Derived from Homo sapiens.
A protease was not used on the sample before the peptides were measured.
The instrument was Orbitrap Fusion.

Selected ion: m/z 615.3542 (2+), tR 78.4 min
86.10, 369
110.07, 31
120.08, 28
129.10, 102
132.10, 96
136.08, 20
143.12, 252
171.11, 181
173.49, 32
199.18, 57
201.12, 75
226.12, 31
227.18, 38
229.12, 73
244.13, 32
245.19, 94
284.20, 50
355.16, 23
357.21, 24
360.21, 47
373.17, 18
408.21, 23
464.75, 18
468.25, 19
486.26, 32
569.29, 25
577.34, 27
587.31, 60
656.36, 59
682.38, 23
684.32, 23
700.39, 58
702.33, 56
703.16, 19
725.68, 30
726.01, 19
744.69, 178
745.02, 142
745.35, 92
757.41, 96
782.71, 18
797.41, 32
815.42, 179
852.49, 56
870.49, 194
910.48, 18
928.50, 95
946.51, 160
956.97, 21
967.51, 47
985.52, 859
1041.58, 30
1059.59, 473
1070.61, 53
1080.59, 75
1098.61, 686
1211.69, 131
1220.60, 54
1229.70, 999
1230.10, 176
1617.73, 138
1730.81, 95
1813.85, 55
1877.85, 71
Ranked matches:
#1 AVIDKETIDLL (confidence 99%)
Mods: none
Formula: C55H96N12O19
Explained intensity: 72%
Bonds covered: 7 of 10
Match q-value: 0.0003
From protein: Splicing regulator SDE2 (SDE2, Q6IQ49)
Residues: 378-388
Observed mass: 1228.694 Da
Residues the ladder does not order: A1-V2, D4-E6
Annotated peaks:
86.10, 369 "imm L/I"
110.07, 31 "unknown"
120.08, 28 "unknown"
129.10, 102 "unknown"
132.10, 96 "y1"
136.08, 20 "unknown"
143.12, 252 "a2"
171.11, 181 "b2"
173.49, 32 "unknown"
199.18, 57 "unknown"
201.12, 75 "int(ID-28)"
226.12, 31 "unknown"
227.18, 38 "y2-18"
229.12, 73 "int(ID)"
244.13, 32 "int(DK)"
245.19, 94 "y2"
284.20, 50 "b3"
355.16, 23 "int(DKE-18)"
357.21, 24 "int(IDK)"
360.21, 47 "y3"
373.17, 18 "int(DKE)"
408.21, 23 "unknown"
464.75, 18 "y8-18(2+)"
468.25, 19 "unknown"
486.26, 32 "int(IDKE)"
569.29, 25 "unknown"
577.34, 27 "unknown"
587.31, 60 "unknown"
656.36, 59 "b6"
682.38, 23 "unknown"
684.32, 23 "unknown"
700.39, 58 "unknown"
702.33, 56 "unknown"
703.16, 19 "unknown"
725.68, 30 "unknown"
726.01, 19 "unknown"
744.69, 178 "unknown"
745.02, 142 "unknown"
745.35, 92 "unknown"
757.41, 96 "b7"
782.71, 18 "unknown"
797.41, 32 "unknown"
815.42, 179 "unknown"
852.49, 56 "b8-18"
870.49, 194 "b8"
910.48, 18 "unknown"
928.50, 95 "y8-18"
946.51, 160 "y8"
956.97, 21 "unknown"
967.51, 47 "b9-18"
985.52, 859 "b9"
1041.58, 30 "y9-18"
1059.59, 473 "y9"
1070.61, 53 "a10"
1080.59, 75 "b10-18"
1098.61, 686 "b10"
1211.69, 131 "unknown"
1220.60, 54 "unknown"
1229.70, 999 "precursor"
1230.10, 176 "unknown"
1617.73, 138 "unknown"
1730.81, 95 "unknown"
1813.85, 55 "unknown"
1877.85, 71 "unknown"